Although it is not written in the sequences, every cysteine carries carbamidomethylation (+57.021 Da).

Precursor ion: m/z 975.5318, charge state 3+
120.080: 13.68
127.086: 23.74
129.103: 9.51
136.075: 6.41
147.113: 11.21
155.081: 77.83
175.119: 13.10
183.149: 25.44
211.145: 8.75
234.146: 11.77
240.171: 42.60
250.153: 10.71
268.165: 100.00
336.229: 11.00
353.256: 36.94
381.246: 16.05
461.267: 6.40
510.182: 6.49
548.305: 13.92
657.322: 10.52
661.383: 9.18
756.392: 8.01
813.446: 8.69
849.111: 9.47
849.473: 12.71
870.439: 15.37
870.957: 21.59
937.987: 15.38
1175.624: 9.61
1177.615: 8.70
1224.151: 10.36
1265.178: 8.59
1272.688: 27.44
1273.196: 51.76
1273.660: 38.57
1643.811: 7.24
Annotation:
mz,ion
147.113,y1+
234.146,y2+
461.267,y4+
548.305,y5+
661.383,y6+
1175.624,y20++
1224.151,y21++
1272.688,y22++
155.081,b2+
268.165,b3+
381.246,b4+
129.103,y1-H2O+
250.153,b3-H2O+
127.086,a2+
240.171,a3+
353.256,a4+
183.149,int PI-CO
211.145,int PI
657.322,int PPESFV
120.080,imm(F)
136.075,imm(Y)
1273.196,y22++ isotope
Call: GPILPPESFVVLYRPNQDQILSNLSK
How sure: very likely, 90%
Mods: none
Molecular formula: C134H214N34O39
Calculated monoisotopic mass: 2923.5807 Da
Precursor error: -2.5 ppm
Share of listed intensity explained: 74%
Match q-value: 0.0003
Protein match: Procollagen C-endopeptidase enhancer 1 (Pcolce, O08628)
Species: Rattus norvegicus
Observed mass: 2923.574 Da
Order not fixed by the main ion series: G1-P2, E7-I20, N23-L24

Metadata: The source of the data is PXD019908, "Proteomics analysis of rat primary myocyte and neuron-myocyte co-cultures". Organism: Rattus norvegicus. The sample: material: neonatal cardiomyocyte and sympathetic neuron co-culture cells; treatment: co-culture with sympathetic stellate neurons. Digestion: trypsin. Measured on Q Exactive.